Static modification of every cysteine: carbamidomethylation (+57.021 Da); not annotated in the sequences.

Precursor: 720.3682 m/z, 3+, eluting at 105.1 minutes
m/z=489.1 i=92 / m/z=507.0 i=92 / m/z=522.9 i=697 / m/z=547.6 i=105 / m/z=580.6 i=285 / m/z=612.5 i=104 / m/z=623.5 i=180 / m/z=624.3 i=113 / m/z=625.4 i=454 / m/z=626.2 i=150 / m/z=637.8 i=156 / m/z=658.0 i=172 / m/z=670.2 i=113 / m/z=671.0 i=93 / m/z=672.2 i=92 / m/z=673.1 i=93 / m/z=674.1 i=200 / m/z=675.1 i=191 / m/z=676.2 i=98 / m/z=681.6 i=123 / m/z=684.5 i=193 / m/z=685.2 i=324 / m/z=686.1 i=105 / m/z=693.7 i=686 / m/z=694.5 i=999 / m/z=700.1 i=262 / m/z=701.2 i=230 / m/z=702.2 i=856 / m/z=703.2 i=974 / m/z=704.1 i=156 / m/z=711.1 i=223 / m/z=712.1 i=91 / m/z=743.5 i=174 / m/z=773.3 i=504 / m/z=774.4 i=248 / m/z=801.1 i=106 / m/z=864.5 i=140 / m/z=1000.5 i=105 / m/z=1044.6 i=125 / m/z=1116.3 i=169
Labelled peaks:
y9 1044.6
y9++ 522.9
y10++ +D 580.6
y12++ +NL 693.7
y13++ +V 743.5
y15++ +EL 864.5
b6 674.1
b7 +V 773.3
b9 +NL 1000.5
y6-H2O 702.2
b7 isotope 774.4
Ranking:
1) GGWMELVNLDPQVQANLFK [good]
Modifications: none
Calculated mass: 2158.0881 Da
Mass error: -2.5 ppm
Cleavages seen: 5 of 18
Order taken from the database: G1-M4, E5-L6, N8-L9, P11-K19

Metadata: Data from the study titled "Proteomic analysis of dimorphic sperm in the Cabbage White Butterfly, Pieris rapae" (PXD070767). The sample material stems from Pieris rapae rapae. Recorded for this sample: health: wild-caught adult male. Proteins were proteolysed with trypsin. Setup: Orbitrap Fusion Lumos, CID. Low-resolution MS/MS; allow 0.5 m/z on fragment masses.